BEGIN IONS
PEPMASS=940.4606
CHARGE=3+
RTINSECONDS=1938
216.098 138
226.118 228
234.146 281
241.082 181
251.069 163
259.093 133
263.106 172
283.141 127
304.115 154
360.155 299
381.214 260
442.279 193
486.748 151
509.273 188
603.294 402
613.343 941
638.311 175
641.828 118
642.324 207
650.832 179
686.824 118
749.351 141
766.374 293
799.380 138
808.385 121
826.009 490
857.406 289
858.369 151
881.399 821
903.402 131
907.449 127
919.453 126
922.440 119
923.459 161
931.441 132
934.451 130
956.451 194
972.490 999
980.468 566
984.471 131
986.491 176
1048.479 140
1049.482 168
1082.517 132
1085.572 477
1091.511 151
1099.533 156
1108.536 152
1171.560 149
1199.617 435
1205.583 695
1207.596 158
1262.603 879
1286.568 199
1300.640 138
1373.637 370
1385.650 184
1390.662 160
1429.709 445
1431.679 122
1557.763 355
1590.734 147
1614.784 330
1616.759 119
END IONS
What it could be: {"SRVVGNPFDLNTEQGPQVDQEQFSK": "99%"}
Modifications: none; Calculated monoisotopic mass: 2818.3522 Da; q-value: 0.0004; Measured neutral mass: 2818.360 Da
Identified fragments:
216.098 → int(NT)
226.118 → int(PQ)
234.146 → y2
283.141 → int(QGP)
360.155 → int(PFD)
381.214 → y3
442.279 → b4
486.748 → b9++
509.273 → y4
603.294 → y10++
613.343 → b6
638.311 → y5
641.828 → b12-H2O++
642.324 → b12-NH3++
650.832 → b12++
686.824 → y12-H2O++
749.351 → y6-NH3
766.374 → y6
799.380 → b15-NH3++
881.399 → y7
934.451 → p-H2O+++
972.490 → b9
980.468 → y8
1082.517 → b20-H2O++
1085.572 → b10
1108.536 → y9
1199.617 → b11
1205.583 → y10
1262.603 → y11
1373.637 → y12-NH3
1390.662 → y12
1429.709 → b13
1557.763 → b14
1614.784 → b15

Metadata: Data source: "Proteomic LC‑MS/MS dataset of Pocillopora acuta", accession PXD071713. Sample: Pocillopora acuta. Experimental condition: material: whole larvae (pool of 10); time: planula larva. Enzymatic digestion was performed using trypsin. Acquired on Q Exactive HF with HCD.